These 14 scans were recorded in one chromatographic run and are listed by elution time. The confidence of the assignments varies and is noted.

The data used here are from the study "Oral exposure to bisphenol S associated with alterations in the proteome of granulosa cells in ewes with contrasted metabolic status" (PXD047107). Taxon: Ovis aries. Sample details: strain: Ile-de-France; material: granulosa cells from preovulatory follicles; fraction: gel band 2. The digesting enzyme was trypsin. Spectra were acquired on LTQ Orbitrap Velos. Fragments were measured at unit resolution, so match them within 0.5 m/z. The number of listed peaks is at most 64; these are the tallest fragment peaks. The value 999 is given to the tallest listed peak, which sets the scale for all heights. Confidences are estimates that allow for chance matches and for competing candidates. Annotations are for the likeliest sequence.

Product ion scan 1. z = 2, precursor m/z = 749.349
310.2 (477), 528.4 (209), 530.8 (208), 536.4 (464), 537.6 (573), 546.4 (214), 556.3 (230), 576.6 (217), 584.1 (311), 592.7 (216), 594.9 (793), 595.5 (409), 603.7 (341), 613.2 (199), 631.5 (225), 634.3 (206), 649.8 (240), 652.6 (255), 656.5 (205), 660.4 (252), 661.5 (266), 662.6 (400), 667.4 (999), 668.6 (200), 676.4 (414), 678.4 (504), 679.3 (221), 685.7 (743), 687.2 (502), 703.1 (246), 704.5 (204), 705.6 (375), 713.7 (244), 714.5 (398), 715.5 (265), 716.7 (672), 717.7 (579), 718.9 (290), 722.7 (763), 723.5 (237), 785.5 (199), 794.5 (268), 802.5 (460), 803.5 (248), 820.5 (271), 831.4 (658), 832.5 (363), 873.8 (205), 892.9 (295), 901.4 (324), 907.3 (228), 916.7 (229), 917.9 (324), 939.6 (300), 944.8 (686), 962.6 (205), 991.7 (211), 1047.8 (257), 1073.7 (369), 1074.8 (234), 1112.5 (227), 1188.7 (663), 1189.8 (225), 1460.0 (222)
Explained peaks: none made
Best match: unassigned

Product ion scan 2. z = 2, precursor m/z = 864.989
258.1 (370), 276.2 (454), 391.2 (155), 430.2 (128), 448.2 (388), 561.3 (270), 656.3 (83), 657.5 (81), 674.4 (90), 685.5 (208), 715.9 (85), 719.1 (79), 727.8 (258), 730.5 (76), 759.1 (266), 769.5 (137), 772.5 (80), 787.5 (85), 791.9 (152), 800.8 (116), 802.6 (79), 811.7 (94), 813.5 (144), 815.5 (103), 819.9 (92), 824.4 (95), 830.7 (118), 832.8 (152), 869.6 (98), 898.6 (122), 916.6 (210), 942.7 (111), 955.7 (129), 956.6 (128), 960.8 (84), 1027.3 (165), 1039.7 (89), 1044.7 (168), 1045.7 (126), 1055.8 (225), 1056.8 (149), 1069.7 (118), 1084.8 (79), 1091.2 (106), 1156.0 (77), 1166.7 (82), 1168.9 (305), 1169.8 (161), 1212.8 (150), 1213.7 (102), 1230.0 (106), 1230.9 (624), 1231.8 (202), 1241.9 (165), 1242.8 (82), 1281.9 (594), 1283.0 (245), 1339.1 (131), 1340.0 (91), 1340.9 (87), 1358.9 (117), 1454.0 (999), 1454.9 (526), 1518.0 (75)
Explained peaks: 276.2 y2, 391.2 y3, 448.2 y4, 561.3 y5, 674.4 y6, 787.5 y7, 916.6 y8, 1044.7 y9, 1230.9 y11, 1358.9 y12, 715.9 y13 2+, 759.1 y14 2+, 685.5 b7, 813.5 b8, 942.7 b9, 1055.8 b10, 1168.9 b11, 1281.9 b12, 1339.1 b13, 1454.0 b14, 727.8 b14 2+, 430.2 y4-H2O, 769.5 y7-H2O, 898.6 y8-H2O, 1156.0 y10-H2O, 1212.8 y11-H2O, 1045.7 y9 isotope, 1056.8 b10 isotope, 1169.8 b11 isotope, 1213.7 y11-H2O isotope, 1231.8 y11 isotope, 1283.0 b12 isotope, 1340.0 b13 isotope, 1454.9 b14 isotope
Best match: LVSAKGEKELLIGN[+0.9840]EK [secure]
Cleavages seen: 12 of 15

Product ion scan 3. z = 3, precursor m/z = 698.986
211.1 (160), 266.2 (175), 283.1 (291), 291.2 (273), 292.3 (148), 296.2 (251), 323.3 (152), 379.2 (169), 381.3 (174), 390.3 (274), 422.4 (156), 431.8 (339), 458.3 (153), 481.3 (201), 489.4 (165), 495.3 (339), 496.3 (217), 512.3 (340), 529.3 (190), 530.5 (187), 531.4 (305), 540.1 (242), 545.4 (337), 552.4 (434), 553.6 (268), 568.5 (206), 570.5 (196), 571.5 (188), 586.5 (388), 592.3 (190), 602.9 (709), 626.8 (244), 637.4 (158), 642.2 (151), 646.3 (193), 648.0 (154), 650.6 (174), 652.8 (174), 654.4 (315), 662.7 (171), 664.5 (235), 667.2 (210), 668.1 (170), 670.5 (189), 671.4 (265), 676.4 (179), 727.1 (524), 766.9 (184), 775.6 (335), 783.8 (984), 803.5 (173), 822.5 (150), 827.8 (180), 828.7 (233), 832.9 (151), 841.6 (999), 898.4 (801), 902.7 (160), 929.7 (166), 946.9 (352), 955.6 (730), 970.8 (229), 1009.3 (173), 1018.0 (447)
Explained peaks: 531.4 y4, 646.3 y5, 775.6 y6, 431.8 y7 2+, 545.4 y9 2+, 602.9 y10 2+, 676.4 y11 2+, 727.1 y12 2+, 783.8 y13 2+, 841.6 y14 2+, 898.4 y15 2+, 955.6 y16 2+, 529.3 b5, 283.1 b3-NH3
Best match: ANNNDNTFN[+0.9840]QVSEDLRSR [probable] / ANNNDNTFNQ[+0.9840]VSEDLRSR [outside chance]
Cleavages seen: 12 of 17

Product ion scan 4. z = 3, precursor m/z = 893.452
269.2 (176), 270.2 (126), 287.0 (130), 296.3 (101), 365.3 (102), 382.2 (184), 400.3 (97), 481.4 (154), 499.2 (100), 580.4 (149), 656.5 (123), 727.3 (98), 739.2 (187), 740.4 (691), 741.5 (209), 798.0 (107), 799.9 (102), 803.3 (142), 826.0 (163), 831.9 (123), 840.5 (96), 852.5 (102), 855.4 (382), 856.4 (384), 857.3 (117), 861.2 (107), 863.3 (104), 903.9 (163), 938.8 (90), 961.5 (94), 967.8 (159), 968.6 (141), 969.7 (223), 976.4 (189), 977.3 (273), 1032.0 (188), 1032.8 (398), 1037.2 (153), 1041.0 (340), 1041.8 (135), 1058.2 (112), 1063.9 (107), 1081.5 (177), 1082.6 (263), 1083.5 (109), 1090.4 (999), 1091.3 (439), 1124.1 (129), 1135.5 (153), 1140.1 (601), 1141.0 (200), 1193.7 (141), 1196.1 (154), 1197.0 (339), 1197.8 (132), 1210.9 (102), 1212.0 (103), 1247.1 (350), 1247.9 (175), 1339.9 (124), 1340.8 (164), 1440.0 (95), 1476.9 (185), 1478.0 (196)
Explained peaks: 580.4 y6, 740.4 y7, 855.4 y8, 1082.6 y10, 739.2 y13 2+, 803.3 y14 2+, 852.5 y15 2+, 976.4 y17 2+, 1041.0 y18 2+, 1090.4 y19 2+, 1140.1 y20 2+, 1197.0 y21 2+, 1247.1 y22 2+, 287.0 b3, 400.3 b4, 499.2 b5, 727.3 b7, 1339.9 b12, 1135.5 b21 2+, 269.2 b3-H2O, 382.2 b4-H2O, 856.4 b15 2+ or b8-H2O, 741.5 y7 isotope, 1083.5 y10 isotope
Best match: GQTLVVQ[+0.9840]FTVKHEQNIDC[+57.0215]GGGYVK [uncertain] / GQTLVVQFTVKHEQN[+0.9840]IDC[+57.0215]GGGYVK [outside chance]

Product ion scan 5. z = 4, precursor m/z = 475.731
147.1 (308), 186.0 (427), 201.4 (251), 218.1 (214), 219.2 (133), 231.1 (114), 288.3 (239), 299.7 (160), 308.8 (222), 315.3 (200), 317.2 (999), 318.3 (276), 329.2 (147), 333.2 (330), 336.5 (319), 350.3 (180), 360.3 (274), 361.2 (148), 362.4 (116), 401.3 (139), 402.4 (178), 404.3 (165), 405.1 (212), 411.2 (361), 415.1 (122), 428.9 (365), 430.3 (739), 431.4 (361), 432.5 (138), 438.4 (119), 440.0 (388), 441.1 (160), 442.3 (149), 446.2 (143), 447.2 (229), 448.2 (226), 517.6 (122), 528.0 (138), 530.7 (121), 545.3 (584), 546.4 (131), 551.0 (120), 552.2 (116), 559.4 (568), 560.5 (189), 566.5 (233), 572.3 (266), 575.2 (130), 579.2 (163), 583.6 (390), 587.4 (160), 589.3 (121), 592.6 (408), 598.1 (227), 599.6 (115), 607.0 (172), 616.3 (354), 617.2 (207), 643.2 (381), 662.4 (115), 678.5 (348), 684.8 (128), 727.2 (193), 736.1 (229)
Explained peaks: 147.1 y1, 218.1 y2, 317.2 y3, 559.4 y5, 592.6 y10 2+, 643.2 y11 2+, 678.5 y12 2+, 186.0 b2, 333.2 b3, 545.3 b5, 616.3 b6, 308.8 b6 2+, 551.0 b10 2+, 430.3 y4 or b4, 736.1 y13 2+ or b13 2+, 546.4 b5 isotope, 560.5 y5 isotope
Best match: GKFPDATETDLQELVAK with a calcium ion in place of two protons (+37.947 Da); the site is not settled [probable]

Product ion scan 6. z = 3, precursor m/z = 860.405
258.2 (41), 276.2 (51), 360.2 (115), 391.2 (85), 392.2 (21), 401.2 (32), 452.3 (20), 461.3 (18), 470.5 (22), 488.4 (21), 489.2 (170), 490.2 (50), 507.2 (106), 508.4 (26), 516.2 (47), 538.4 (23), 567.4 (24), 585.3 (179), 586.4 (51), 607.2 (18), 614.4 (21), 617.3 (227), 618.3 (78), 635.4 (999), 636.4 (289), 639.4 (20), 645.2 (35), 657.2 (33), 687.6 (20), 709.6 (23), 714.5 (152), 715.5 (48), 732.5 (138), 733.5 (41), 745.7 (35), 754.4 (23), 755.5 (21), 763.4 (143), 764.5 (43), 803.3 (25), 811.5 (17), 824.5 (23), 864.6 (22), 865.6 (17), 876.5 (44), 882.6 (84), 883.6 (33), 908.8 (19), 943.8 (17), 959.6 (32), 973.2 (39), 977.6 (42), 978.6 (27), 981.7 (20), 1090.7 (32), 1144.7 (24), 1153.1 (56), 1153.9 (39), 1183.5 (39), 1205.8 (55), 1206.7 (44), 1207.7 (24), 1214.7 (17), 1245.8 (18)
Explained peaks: none made
Best match: no reliable match

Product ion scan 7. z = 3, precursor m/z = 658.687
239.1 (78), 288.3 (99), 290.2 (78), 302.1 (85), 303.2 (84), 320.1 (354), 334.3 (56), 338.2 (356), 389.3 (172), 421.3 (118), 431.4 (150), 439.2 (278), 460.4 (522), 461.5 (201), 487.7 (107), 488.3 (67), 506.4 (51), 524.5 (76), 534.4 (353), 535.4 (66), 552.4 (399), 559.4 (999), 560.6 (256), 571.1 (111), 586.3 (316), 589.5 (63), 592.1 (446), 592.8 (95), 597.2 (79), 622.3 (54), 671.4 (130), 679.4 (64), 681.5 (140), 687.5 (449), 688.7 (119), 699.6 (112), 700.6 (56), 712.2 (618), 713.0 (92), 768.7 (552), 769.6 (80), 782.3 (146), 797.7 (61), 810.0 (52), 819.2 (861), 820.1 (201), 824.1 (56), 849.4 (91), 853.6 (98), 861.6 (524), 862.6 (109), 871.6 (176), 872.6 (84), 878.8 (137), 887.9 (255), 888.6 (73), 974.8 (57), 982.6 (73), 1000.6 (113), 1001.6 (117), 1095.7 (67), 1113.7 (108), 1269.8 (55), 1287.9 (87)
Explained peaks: 288.3 y2, 389.3 y3, 460.4 y4, 559.4 y5, 687.5 y6, 861.6 y7, 431.4 y7 2+, 974.8 y8, 487.7 y8 2+, 712.2 y12 2+, 768.7 y13 2+, 819.2 y14 2+, 887.9 y15 2+, 592.1 y15 3+, 338.2 b3, 439.2 b4, 871.6 b8, 1000.6 b9, 1113.7 b10, 810.0 y14-H2O 2+, 421.3 b4-H2O, 534.4 b5-H2O, 681.5 b6-H2O, 982.6 b9-H2O, 671.4 a6, 552.4 y9 2+ or b5, 699.6 b12-H2O 2+ or b6, 461.5 y4 isotope, 535.4 b5-H2O isotope, 688.7 y6 isotope, 862.6 y7 isotope, 872.6 b8 isotope
Best match: SLHTLFGDELC[+71.0371]KVATLR [probable]
Cleavages seen: 12 of 16

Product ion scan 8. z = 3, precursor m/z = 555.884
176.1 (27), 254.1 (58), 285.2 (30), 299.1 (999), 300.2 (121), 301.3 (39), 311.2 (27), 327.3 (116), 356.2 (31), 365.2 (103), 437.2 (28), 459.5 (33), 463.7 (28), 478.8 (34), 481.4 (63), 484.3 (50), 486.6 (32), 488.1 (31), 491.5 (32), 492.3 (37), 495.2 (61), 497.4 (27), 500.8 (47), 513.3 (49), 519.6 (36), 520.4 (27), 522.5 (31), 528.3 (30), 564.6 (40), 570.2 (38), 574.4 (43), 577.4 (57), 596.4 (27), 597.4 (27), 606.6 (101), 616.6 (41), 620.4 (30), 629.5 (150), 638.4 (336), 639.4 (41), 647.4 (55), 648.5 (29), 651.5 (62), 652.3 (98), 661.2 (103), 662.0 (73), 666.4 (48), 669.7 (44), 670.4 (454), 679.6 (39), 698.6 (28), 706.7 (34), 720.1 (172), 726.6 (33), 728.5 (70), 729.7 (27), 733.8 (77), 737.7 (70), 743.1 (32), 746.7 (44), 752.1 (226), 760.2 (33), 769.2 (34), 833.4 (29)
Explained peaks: 365.2 y3, 670.4 y11 2+, 752.1 y12 2+, 327.3 b2, 513.3 b3, 570.2 b4, 661.2 y11-H2O 2+, 299.1 a2
Best match: YYWGGAYTWDM[+15.9949]AK with a calcium ion in place of two protons (+37.947 Da); the site is not settled [probable]

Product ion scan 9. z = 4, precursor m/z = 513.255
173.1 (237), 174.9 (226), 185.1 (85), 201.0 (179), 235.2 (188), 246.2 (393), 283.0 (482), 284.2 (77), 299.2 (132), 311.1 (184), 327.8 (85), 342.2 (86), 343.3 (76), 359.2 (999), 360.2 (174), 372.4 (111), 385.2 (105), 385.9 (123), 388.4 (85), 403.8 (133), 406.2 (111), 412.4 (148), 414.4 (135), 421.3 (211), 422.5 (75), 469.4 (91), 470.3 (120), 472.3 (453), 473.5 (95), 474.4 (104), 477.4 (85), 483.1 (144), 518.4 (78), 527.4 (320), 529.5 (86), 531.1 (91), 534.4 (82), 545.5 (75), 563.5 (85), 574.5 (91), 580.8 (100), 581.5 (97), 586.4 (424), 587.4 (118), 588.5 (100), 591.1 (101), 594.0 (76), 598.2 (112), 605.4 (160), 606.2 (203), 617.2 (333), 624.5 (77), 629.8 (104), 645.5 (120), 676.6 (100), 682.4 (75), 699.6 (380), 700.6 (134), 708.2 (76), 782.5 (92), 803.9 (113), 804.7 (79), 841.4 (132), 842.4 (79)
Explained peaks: 246.2 y2, 359.2 y3, 472.3 y4, 586.4 y5, 699.6 y6, 414.4 y7 2+, 605.4 y11 2+, 311.1 b2, 841.4 b6, 527.4 b8 2+, 676.6 b11 2+, 342.2 y3-NH3, 682.4 y6-NH3, 708.2 b5-H2O, 518.4 b8-H2O 2+, 283.0 a2, 360.2 y3 isotope, 473.5 y4 isotope, 587.4 y5 isotope, 700.6 y6 isotope, 842.4 b6 isotope
Best match: FYYVDDPDGLKINIIAR + a calcium ion in place of two protons (+37.947 Da) (site open) [probable]

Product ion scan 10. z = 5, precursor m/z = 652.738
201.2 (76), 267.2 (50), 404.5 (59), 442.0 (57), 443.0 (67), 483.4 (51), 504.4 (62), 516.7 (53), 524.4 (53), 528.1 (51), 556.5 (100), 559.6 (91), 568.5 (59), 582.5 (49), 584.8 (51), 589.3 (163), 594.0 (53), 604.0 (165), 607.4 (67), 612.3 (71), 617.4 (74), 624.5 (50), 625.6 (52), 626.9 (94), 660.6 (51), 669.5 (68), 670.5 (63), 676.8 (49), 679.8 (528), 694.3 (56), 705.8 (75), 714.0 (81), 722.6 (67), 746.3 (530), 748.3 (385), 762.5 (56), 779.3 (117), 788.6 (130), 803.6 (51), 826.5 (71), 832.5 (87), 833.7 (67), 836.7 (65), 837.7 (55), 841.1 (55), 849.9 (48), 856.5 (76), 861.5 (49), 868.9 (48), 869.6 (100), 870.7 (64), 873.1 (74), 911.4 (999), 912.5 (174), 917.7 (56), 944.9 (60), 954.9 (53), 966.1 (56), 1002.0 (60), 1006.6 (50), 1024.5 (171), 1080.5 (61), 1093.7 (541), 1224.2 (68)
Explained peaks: 559.6 y5, 660.6 y6, 788.6 y7, 714.0 y12 2+, 679.8 y17 3+, 746.3 y19 3+, 504.4 b4, 748.3 b6, 911.4 b7, 1024.5 b8, 556.5 b9 2+, 1093.7 b9-H2O, 201.2 a2, 604.0 y15 3+ or b10-H2O 2+, 912.5 b7 isotope
Best match: MPC[+71.0371]TEDYLSLILNRLC[+57.0215]VLHEKTPVSEK [favoured]

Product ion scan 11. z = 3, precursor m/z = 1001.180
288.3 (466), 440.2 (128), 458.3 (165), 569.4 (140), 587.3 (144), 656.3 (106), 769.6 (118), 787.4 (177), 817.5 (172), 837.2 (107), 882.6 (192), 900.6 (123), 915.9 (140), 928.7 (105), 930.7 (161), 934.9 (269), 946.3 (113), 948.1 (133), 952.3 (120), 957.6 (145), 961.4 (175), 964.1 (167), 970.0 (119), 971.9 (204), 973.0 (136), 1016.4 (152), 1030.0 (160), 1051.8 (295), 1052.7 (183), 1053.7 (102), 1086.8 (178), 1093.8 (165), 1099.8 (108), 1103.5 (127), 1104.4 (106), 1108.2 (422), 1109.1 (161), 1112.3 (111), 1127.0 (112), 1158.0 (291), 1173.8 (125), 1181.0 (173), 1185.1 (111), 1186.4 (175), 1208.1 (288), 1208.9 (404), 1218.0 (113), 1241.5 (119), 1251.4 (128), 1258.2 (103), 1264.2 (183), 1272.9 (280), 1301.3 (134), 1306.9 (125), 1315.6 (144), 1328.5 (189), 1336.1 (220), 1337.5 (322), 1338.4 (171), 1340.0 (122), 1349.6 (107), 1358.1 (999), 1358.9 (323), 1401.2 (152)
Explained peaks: none made
Best match: no reliable match

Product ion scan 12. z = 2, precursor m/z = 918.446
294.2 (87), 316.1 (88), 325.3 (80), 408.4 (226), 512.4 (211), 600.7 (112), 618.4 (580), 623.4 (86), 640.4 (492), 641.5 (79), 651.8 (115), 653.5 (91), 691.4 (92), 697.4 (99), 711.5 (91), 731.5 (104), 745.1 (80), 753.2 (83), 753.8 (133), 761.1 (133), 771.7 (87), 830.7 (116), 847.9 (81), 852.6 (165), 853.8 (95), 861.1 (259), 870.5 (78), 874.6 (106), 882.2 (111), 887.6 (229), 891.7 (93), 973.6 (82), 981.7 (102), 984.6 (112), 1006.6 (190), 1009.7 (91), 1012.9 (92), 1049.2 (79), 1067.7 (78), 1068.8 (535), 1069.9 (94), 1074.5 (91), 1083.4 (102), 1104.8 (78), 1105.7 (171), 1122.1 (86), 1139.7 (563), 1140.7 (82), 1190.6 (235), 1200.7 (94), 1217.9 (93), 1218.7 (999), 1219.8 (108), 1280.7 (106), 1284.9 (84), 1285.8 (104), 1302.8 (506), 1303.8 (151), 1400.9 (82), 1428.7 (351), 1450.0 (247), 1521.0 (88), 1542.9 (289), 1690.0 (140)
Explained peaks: 408.4 y3, 618.4 y5, 731.5 y6, 830.7 y7, 981.7 y8, 1068.8 y9, 1139.7 y10, 1302.8 y11, 1450.0 y12, 1521.0 y13, 761.1 y13 2+, 861.1 y15 2+, 697.4 b6, 1006.6 b9, 1105.7 b10, 1218.7 b11, 1428.7 b13, 1542.9 b14, 1690.0 b15, 1285.8 y11-NH3, 1200.7 b11-H2O, 1400.9 a13, 1069.9 y9 isotope, 1140.7 y10 isotope, 1219.8 b11 isotope, 1303.8 y11 isotope
Best match: DAEAFYASEVLPINFK, carrying a sodium ion in place of a proton (+21.982 Da) at an undetermined site [probable]

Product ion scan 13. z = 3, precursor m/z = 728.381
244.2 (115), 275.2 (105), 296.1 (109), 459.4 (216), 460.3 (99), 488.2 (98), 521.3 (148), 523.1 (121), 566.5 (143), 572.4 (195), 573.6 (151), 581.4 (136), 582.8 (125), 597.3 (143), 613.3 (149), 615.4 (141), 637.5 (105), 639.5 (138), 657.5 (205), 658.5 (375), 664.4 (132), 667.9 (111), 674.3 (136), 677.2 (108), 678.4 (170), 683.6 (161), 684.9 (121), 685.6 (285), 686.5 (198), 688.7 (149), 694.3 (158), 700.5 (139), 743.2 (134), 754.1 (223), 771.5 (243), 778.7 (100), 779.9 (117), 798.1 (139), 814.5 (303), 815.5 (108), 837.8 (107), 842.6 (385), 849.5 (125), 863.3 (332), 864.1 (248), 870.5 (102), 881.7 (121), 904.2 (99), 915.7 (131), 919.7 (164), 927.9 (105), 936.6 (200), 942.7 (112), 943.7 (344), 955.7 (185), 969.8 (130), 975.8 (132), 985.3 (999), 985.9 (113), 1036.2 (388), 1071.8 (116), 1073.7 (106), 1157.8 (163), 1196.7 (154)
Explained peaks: 275.2 y2, 459.4 y4, 572.4 y5, 814.5 y7, 943.7 y8, 1071.8 y9, 778.7 y13 2+, 927.9 y16 2+, 985.3 y17 2+, 521.3 b9 2+, 863.3 b15 2+, 685.6 y6 or b12 2+, 815.5 y7 isotope
Best match: ITDQGLEYVAQEELLALQK + a sodium ion in place of a proton (+21.982 Da) (site open) [probable]

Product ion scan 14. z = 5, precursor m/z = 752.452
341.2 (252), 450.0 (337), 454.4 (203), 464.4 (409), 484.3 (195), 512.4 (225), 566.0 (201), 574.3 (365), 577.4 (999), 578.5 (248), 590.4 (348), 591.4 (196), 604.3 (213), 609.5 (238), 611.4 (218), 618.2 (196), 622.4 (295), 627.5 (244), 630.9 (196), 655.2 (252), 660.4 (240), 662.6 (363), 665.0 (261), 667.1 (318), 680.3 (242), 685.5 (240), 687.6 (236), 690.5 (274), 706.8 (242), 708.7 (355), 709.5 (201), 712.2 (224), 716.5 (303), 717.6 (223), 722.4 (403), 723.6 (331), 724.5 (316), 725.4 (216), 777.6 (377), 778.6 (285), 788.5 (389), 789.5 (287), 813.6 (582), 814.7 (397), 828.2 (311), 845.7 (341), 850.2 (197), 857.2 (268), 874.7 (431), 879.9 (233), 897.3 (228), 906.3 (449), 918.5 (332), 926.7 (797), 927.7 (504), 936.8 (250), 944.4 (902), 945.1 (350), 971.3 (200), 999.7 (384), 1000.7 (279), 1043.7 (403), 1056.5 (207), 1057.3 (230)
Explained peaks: 464.4 y4, 577.4 y5, 690.5 y6, 777.6 y7, 936.8 y17 2+, 944.4 y25 3+, 685.5 b7, 813.6 b8, 926.7 b9, 512.4 b10 2+, 999.7 b18 2+, 667.1 b18 3+, 1056.5 b19 2+, 578.5 y5 isotope, 927.7 b9 isotope
Best match: VGITSINKIPLSFNRPFLIAIVLKDTQSIIFLGK at M+2 [probable]
Cleavages seen: 11 of 33